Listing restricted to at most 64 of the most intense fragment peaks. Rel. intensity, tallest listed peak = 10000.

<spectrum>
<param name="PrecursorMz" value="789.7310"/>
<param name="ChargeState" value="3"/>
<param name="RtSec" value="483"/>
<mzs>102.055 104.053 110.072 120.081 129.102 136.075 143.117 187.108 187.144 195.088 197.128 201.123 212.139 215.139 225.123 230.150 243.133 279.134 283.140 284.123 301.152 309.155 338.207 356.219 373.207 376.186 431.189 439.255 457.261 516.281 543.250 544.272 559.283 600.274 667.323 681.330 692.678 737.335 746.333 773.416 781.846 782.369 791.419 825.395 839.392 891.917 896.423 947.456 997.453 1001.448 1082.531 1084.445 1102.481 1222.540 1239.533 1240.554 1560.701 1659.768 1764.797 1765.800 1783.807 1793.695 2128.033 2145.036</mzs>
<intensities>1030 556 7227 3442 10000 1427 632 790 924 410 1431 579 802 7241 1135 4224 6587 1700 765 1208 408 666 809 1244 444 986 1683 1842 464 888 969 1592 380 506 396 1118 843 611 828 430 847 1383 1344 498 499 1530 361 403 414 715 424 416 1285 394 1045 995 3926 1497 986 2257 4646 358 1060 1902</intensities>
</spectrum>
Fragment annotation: y6 = 543.250, y7 = 600.274, y10 = 1001.448, y11 = 1102.481, y12 = 1239.533, y17^2 = 891.917, b2 = 243.133, b3 = 356.219, b4 = 457.261, y2-18 = 187.108, y12-17 = 1222.540, y17-18 = 1764.797, y17-17 = 1765.800, y18-17^2 = 947.456, b2-18 = 225.123, b3-18 = 338.207, b4-18 = 439.255, b20-18 = 2145.036, a1 = 102.055, a2 = 215.139, internal GH = 195.088, internal TK-18 = 212.139, internal TK = 230.150, internal PGE = 284.123, internal GGSV = 301.152, internal PGEF = 431.189, internal PGEFI = 544.272, internal PGEFIH = 681.330, imm(H) = 110.072, imm(F) = 120.081
Candidate: ELLTKPGEFIHTNWTGHGGSVS
Probability: 0.90
PTMs: none | Share of listed intensity explained: 56% | Neutral mass: 2366.171 Da | Order not fixed by the main ion series: E1-L2, P6-I10, N13-T15, H17-S22

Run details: The sample was obtained from Mus musculus. Tissue homogenised in 6M guanidine HCl, proteins precipitated with 80% acetonitrile, HLB micro-elution SPE, reduction and alkylation; nano and normal flow LC-MS/MS on Ultimate 3000 with Q Exactive Plus, data-dependent acquisition, intact peptide search. Experimental condition: extract: 80% acetonitrile supernatant, HLB solid phase extraction, reduced and alkylated peptides. The spectra come from peptides that were not subjected to protease digestion.